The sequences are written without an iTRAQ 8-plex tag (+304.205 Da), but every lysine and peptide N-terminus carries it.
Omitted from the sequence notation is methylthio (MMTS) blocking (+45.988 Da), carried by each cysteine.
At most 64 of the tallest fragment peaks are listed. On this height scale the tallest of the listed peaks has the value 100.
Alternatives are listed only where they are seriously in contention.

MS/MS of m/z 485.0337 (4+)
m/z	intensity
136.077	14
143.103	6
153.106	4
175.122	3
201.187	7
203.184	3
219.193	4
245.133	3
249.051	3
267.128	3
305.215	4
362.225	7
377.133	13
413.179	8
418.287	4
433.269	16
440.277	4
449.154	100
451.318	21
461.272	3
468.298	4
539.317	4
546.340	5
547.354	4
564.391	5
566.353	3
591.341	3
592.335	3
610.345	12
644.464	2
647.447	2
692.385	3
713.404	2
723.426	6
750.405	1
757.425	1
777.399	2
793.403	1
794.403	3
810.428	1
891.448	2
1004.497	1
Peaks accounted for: 451.318: y1, 566.353: y2, 713.404: y3, 539.317: b2, 610.345: b3, 723.426: b4, 592.335: b3-18, 440.277: a1, 136.077: Y immonium
Interpretation: YAALYQPLFDK, probable
Calculated mass: 1936.0920 Da
Matched intensity: 23%
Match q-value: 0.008
Order taken from the database: Y1-A2, Y5-L8

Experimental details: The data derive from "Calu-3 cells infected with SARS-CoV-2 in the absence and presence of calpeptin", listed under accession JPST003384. This sample is of Homo sapiens origin. Proteolysis: trypsin. For these measurements the instrument was TripleTOF 5600.